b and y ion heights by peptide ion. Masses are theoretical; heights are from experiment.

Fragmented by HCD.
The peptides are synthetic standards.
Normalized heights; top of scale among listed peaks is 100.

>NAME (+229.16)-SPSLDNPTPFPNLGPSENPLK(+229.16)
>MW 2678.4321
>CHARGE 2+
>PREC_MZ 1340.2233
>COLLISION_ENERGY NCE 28
#Ion m/z | rel_int (%) | label
317.20 | 17 | b1
376.28 | 25 | y1
501.29 | 4 | b3
586.41 | 40 | y3
614.37 | 12 | b4
700.46 | 22 | y4
729.40 | 100 | b5
819.96 | 3 | y13^2+
843.44 | 47 | b6
919.01 | 12 | y15^2+
940.49 | 4 | b7
1013.58 | 21 | y7
1041.54 | 61 | b8
1070.60 | 39 | y8
1182.13 | 37 | y20^2+
1183.69 | 11 | y9
1285.66 | 43 | b10
1394.78 | 53 | y11
1496.76 | 7 | b12
1609.84 | 13 | b13
1638.91 | 29 | y13
1666.86 | 7 | b14
1837.01 | 8 | y15
1951.05 | 11 | y16

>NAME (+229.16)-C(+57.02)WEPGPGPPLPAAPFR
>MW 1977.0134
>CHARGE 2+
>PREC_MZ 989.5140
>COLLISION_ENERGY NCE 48
#Ion m/z | rel_int (%) | label
175.12 | 20 | y1
322.19 | 2 | y2
390.20 | 100 | b1
419.24 | 12 | y3
490.28 | 6 | y4
561.31 | 2 | y5
576.28 | 16 | b2
658.37 | 15 | y6
705.32 | 19 | b3
771.45 | 1 | y7
802.38 | 3 | b4
859.40 | 5 | b5
868.50 | 4 | y8
965.56 | 4 | y9
1013.47 | 5 | b7
1022.58 | 2 | y10
1119.63 | 2 | y11
1176.65 | 1 | y12
1273.71 | 5 | y13

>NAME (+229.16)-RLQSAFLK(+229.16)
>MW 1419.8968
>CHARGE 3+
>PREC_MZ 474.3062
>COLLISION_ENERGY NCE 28
#Ion m/z | rel_int (%) | label
193.64 | 12 | b1^2+
245.18 | 6 | y2^2+
250.18 | 5 | b2^2+
314.21 | 12 | b3^2+
318.72 | 5 | y3^2+
357.73 | 20 | b4^2+
376.28 | 100 | y1
386.27 | 5 | b1
393.25 | 30 | b5^2+
466.78 | 43 | b6^2+
489.36 | 100 | y2
499.36 | 12 | b2
523.32 | 24 | b7^2+
627.41 | 3 | b3
636.43 | 69 | y3
707.47 | 23 | y4
714.45 | 4 | b4
785.48 | 14 | b5
794.50 | 15 | y5
922.56 | 4 | y6
932.55 | 18 | b6
1035.64 | 3 | y7
1045.64 | 12 | b7

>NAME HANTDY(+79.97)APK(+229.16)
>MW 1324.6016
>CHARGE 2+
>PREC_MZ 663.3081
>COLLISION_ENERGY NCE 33
#Ion m/z | rel_int (%) | label
209.10 | 100 | b2
323.15 | 19 | b3
376.28 | 9 | y1
424.19 | 6 | b4
473.33 | 83 | y2
502.24 | 3 | y6^2+
539.22 | 21 | b5
544.37 | 27 | y3
782.25 | 7 | b6
787.40 | 28 | y4
853.29 | 13 | b7
902.42 | 17 | y5
1003.47 | 22 | y6
1117.51 | 42 | y7
1188.55 | 14 | y8

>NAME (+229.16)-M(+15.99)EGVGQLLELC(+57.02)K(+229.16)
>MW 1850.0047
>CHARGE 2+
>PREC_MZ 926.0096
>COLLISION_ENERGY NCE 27
#Ion m/z | rel_int (%) | label
376.28 | 64 | y1
377.21 | 47 | b1
506.25 | 67 | b2
536.31 | 83 | y2
563.27 | 12 | b3
649.39 | 100 | y3
662.34 | 66 | b4
719.36 | 14 | b5
778.43 | 65 | y4
847.42 | 43 | b6
891.52 | 62 | y5
960.50 | 35 | b7
1004.60 | 35 | y6
1073.59 | 25 | b8
1132.66 | 10 | y7
1189.68 | 51 | y8
1202.63 | 33 | b9
1288.75 | 9 | y9
1315.71 | 21 | b10
1345.77 | 32 | y10
1474.81 | 19 | y11
1475.74 | 18 | b11

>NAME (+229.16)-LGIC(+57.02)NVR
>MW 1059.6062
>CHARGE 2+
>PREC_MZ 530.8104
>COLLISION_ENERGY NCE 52
#Ion m/z | rel_int (%) | label
175.12 | 100 | y1
274.19 | 8 | y2
343.25 | 18 | b1
388.23 | 3 | y3
400.28 | 54 | b2
513.36 | 17 | b3
548.26 | 2 | y4
673.39 | 4 | b4
718.37 | 2 | y6
787.43 | 2 | b5
886.50 | 1 | b6

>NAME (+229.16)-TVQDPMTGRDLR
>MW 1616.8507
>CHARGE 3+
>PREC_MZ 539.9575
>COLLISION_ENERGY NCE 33
#Ion m/z | rel_int (%) | label
175.12 | 5 | y1
288.20 | 54 | y2
331.22 | 3 | b1
430.29 | 4 | b2
473.25 | 100 | y8^2+
558.34 | 3 | b3
644.33 | 1 | y11^2+
665.83 | 42 | b10^2+
673.37 | 64 | b4
722.38 | 1 | b11^2+